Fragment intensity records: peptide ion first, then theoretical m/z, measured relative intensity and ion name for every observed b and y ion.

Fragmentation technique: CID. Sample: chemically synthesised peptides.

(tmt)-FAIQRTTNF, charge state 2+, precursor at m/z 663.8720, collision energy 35
* 280.129 | 28 "y(2)"
* 377.239 | 239 "b(1)"
* 381.177 | 14 "y(3)"
* 423.263 | 183 "b(5)++"
* 448.276 | 211 "b(2)"
* 473.787 | 99 "b(6)++"
* 524.311 | 99 "b(7)++"
* 561.360 | 296 "b(3)"
* 581.333 | 1000 "b(8)++"
* 638.326 | 85 "y(5)"
* 689.418 | 211 "b(4)"
* 766.384 | 127 "y(6)"
* 845.519 | 14 "b(5)"
* 879.468 | 253 "y(7)"
* 950.505 | 451 "y(8)"
* 1047.615 | 28 "b(7)"
* 1161.658 | 14 "b(8)"

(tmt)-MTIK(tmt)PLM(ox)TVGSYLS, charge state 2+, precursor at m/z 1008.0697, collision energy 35
* 361.211 | 40 "b(1)"
* 462.258 | 50 "b(2)"
* 575.342 | 80 "b(3)"
* 625.319 | 10 "y(6)"
* 645.390 | 80 "b(7)++"
* 695.914 | 130 "b(8)++"
* 726.367 | 10 "y(7)"
* 745.448 | 360 "b(9)++"
* 773.959 | 280 "b(10)++"
* 777.444 | 20 "y(12)++"
* 817.475 | 380 "b(11)++"
* 827.968 | 430 "y(13)++"
* 873.402 | 20 "y(8)"
* 899.006 | 710 "b(12)++"
* 932.600 | 560 "b(4)"
* 955.548 | 1000 "b(13)++"
* 986.486 | 20 "y(9)"
* 1083.539 | 70 "y(10)"
* 1142.737 | 90 "b(6)"
* 1289.773 | 50 "b(7)"
* 1390.820 | 30 "b(8)"
* 1440.797 | 50 "y(11)"
* 1489.889 | 30 "b(9)"
* 1654.929 | 30 "y(13)"
* 1797.005 | 10 "b(12)"

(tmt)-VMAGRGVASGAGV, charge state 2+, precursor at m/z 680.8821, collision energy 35
* 303.166 | 10 "y(4)"
* 329.239 | 380 "b(1)"
* 387.217 | 20 "y(9)++"
* 390.198 | 30 "y(5)"
* 401.234 | 40 "b(6)++"
* 415.728 | 10 "y(10)++"
* 450.768 | 80 "b(7)++"
* 451.246 | 30 "y(11)++"
* 460.279 | 210 "b(2)"
* 461.235 | 80 "y(6)"
* 486.287 | 150 "b(8)++"
* 529.803 | 220 "b(9)++"
* 531.316 | 180 "b(3)"
* 558.313 | 530 "b(10)++"
* 560.304 | 20 "y(7)"
* 588.338 | 90 "b(4)"
* 593.832 | 770 "b(11)++"
* 617.325 | 30 "y(8)"
* 622.343 | 1000 "b(12)++"
* 744.439 | 110 "b(5)"
* 773.426 | 40 "y(9)"
* 801.460 | 30 "b(6)"
* 830.448 | 260 "y(10)"
* 900.529 | 110 "b(7)"
* 901.485 | 400 "y(11)"
* 971.566 | 120 "b(8)"
* 1032.526 | 970 "y(12)"
* 1058.598 | 50 "b(9)"
* 1115.619 | 50 "b(10)"
* 1186.656 | 100 "b(11)"
* 1243.678 | 20 "b(12)"

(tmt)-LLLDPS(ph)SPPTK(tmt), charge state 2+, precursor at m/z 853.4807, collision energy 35
* 343.254 | 40 "b(1)"
* 376.276 | 80 "y(1)"
* 456.338 | 50 "b(2)"
* 569.422 | 60 "b(3)"
* 574.376 | 30 "y(3)"
* 625.815 | 20 "y(9)++"
* 671.429 | 140 "y(4)"
* 682.357 | 10 "y(10)++"
* 684.449 | 1000 "b(4)"
* 758.461 | 110 "y(5)"
* 781.502 | 30 "b(5)"
* 925.459 | 380 "y(6)"
* 1022.512 | 280 "y(7)"
* 1035.532 | 20 "b(7)"
* 1137.539 | 10 "y(8)"
* 1250.623 | 10 "y(9)"
* 1330.686 | 20 "b(10)"
* 1363.707 | 20 "y(10)"

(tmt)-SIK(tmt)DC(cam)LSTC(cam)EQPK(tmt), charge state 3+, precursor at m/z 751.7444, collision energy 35
* 301.197 | 40 "y(3)++"
* 317.202 | 60 "b(1)"
* 376.276 | 280 "y(1)"
* 394.276 | 50 "b(3)++"
* 430.286 | 40 "b(2)"
* 445.734 | 90 "y(5)++"
* 451.789 | 790 "b(4)++"
* 473.328 | 1000 "y(2)"
* 496.258 | 20 "y(6)++"
* 531.805 | 230 "b(5)++"
* 539.774 | 30 "y(7)++"
* 588.347 | 480 "b(6)++"
* 596.316 | 70 "y(8)++"
* 601.387 | 110 "y(3)"
* 631.863 | 310 "b(7)++"
* 676.331 | 50 "y(9)++"
* 682.386 | 210 "b(8)++"
* 730.430 | 630 "y(4)"
* 733.844 | 370 "y(10)++"
* 762.402 | 160 "b(9)++"
* 787.544 | 20 "b(3)"
* 826.923 | 590 "b(10)++"
* 890.460 | 860 "y(5)"
* 902.571 | 100 "b(4)"
* 912.473 | 110 "y(11)++"
* 939.479 | 20 "b(12)++"
* 969.015 | 80 "y(12)++"
* 991.508 | 130 "y(6)"
* 1062.602 | 30 "b(5)"
* 1078.540 | 120 "y(7)"
* 1175.686 | 50 "b(6)"
* 1191.624 | 30 "y(8)"
* 1262.718 | 30 "b(7)"
* 1351.655 | 230 "y(9)"
* 1363.766 | 20 "b(8)"
* 1652.839 | 10 "b(10)"
* 1780.897 | 30 "b(11)"

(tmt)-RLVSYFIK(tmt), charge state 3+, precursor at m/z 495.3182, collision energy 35
* 193.639 | 30 "b(1)++"
* 245.184 | 10 "y(2)++"
* 250.181 | 10 "b(2)++"
* 299.716 | 30 "b(3)++"
* 343.232 | 190 "b(4)++"
* 376.276 | 1000 "y(1)"
* 386.271 | 30 "b(1)"
* 400.249 | 40 "y(4)++"
* 424.763 | 290 "b(5)++"
* 443.765 | 50 "y(5)++"
* 498.297 | 60 "b(6)++"
* 499.355 | 70 "b(2)"
* 549.842 | 10 "y(7)++"
* 554.839 | 170 "b(7)++"
* 598.424 | 30 "b(3)"
* 636.428 | 290 "y(3)"
* 685.456 | 40 "b(4)"
* 799.492 | 60 "y(4)"
* 848.519 | 90 "b(5)"
* 886.524 | 20 "y(5)"
* 985.592 | 10 "y(6)"
* 995.588 | 100 "b(6)"
* 1098.676 | 10 "y(7)"
* 1108.672 | 10 "b(7)"

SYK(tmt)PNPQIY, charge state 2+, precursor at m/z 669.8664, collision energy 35
* 295.165 | 10 "y(2)"
* 520.277 | 70 "y(4)"
* 522.787 | 140 "b(7)++"
* 544.819 | 30 "y(7)++"
* 579.329 | 1000 "b(8)++"
* 608.361 | 250 "b(3)"
* 731.372 | 190 "y(6)"
* 819.456 | 90 "b(5)"
* 1044.568 | 40 "b(7)"

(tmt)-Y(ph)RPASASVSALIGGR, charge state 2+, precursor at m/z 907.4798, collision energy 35
* 289.162 | 20 "y(3)"
* 402.246 | 20 "y(4)"
* 473.200 | 10 "b(1)"
* 515.330 | 30 "y(5)"
* 571.284 | 10 "b(8)++"
* 586.367 | 30 "y(6)"
* 629.301 | 60 "b(2)"
* 650.318 | 10 "b(10)++"
* 671.383 | 20 "y(14)++"
* 673.399 | 50 "y(7)"
* 706.860 | 30 "b(11)++"
* 763.402 | 30 "b(12)++"
* 772.468 | 30 "y(8)"
* 791.913 | 20 "b(13)++"
* 797.391 | 50 "b(4)"
* 820.424 | 40 "b(14)++"
* 859.500 | 1000 "y(9)"
* 884.423 | 30 "b(5)"
* 930.537 | 40 "y(10)"
* 955.460 | 20 "b(6)"
* 1017.569 | 50 "y(11)"
* 1185.659 | 130 "y(13)"
* 1299.630 | 10 "b(10)"
* 1412.714 | 30 "b(11)"
* 1525.798 | 30 "b(12)"
* 1639.841 | 10 "b(14)"

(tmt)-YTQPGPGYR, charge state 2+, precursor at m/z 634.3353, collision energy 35
* 338.182 | 30 "y(2)"
* 393.234 | 400 "b(1)"
* 395.204 | 10 "y(3)"
* 492.257 | 150 "y(4)"
* 494.281 | 340 "b(2)"
* 549.278 | 100 "y(5)"
* 622.340 | 850 "b(3)"
* 646.331 | 1000 "y(6)"
* 719.393 | 60 "b(4)"
* 774.389 | 190 "y(7)"
* 776.414 | 590 "b(5)"
* 875.437 | 830 "y(8)"
* 930.488 | 230 "b(7)"
* 1093.552 | 310 "b(8)"

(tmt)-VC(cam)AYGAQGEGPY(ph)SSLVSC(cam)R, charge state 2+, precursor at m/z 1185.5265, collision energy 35
* 329.239 | 10 "b(1)"
* 422.182 | 170 "y(3)"
* 489.269 | 170 "b(2)"
* 521.250 | 80 "y(4)"
* 560.306 | 220 "b(3)"
* 634.334 | 60 "y(5)"
* 696.287 | 30 "y(12)++"
* 721.366 | 80 "y(6)"
* 723.370 | 360 "b(4)"
* 760.316 | 20 "y(13)++"
* 780.391 | 290 "b(5)"
* 808.398 | 110 "y(7)"
* 824.345 | 20 "y(15)++"
* 851.428 | 320 "b(6)"
* 905.877 | 20 "y(16)++"
* 941.396 | 20 "y(17)++"
* 979.487 | 540 "b(7)"
* 1021.411 | 30 "y(18)++"
* 1036.508 | 210 "b(8)"
* 1051.428 | 30 "y(8)"
* 1148.481 | 300 "y(9)"
* 1165.551 | 840 "b(9)"
* 1205.502 | 1000 "y(10)"
* 1222.572 | 230 "b(10)"
* 1319.625 | 10 "b(11)"
* 1334.545 | 10 "y(11)"
* 1391.566 | 400 "y(12)"
* 1519.625 | 10 "y(13)"
* 1562.655 | 60 "b(12)"
* 1590.662 | 110 "y(14)"
* 1647.683 | 260 "y(15)"
* 1649.687 | 30 "b(13)"
* 1810.747 | 110 "y(16)"
* 1849.803 | 30 "b(15)"
* 1881.784 | 60 "y(17)"
* 1948.871 | 200 "b(16)"